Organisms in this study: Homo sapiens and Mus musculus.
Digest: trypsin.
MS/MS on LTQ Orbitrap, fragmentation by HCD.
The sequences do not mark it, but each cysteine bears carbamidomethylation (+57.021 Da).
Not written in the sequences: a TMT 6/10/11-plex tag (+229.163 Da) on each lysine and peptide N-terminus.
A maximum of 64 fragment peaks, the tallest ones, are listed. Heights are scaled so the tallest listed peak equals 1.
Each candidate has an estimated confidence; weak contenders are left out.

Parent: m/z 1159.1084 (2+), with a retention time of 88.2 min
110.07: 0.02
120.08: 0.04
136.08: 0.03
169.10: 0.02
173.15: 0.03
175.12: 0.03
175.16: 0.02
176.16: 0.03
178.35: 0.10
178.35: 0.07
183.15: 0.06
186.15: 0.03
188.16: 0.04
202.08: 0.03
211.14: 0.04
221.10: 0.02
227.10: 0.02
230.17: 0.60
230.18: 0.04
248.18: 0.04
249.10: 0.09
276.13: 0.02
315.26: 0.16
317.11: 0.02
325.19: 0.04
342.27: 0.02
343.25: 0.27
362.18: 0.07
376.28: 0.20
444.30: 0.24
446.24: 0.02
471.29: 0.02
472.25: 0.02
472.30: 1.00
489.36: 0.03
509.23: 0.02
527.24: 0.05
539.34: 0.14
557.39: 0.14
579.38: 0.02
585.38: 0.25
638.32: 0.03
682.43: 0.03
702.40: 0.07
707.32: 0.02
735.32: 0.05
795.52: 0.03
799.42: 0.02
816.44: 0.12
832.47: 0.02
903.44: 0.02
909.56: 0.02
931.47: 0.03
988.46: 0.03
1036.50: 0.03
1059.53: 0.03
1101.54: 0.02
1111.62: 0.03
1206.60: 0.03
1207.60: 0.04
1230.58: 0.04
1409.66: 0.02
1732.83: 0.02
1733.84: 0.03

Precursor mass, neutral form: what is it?
2316.202 Da, obtained as 2 × (m/z − 1.00728).

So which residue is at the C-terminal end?
K = lysine.

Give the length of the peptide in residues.
15 amino acid residues.

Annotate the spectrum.
120.08 -> F immonium | 136.08 -> Y immonium | 183.15 -> IP-28 internal | 202.08 -> NS internal | 211.14 -> IP internal | 230.17 -> cleaved tag | 276.13 -> FQ internal | 315.26 -> a1 | 317.11 -> NSD internal | 325.19 -> PLN internal | 343.25 -> b1 | 376.28 -> y1 | 444.30 -> a2 | 472.30 -> b2 | 527.24 -> PLNSD internal | 539.34 -> y2 | 557.39 -> a3 | 585.38 -> b3 | 682.43 -> b4 | 702.40 -> y3 | 795.52 -> b5 | 799.42 -> y4-17 | 816.44 -> y4 | 909.56 -> b6 | 931.47 -> y5 | 1059.53 -> y6 | 1111.62 -> b8 | 1206.60 -> y7 | 1207.60 -> y7+i | 1732.83 -> y12 | 1733.84 -> y12+i

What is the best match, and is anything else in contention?
LEIPLNSDFQDNYYK - very strong, 99%

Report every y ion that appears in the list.
y1, y2, y3, y4, y5, y6, y7 and y12.

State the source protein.
Macrophage colony-stimulating factor 1 receptor (Csf1r, P09581, Mus musculus), residues 244 to 258.

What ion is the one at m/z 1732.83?
At m/z 1732.83 the ion is y12, which denotes the last 12 residues (PLNSDFQDNYYK), charge 1+.

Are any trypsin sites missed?
None present.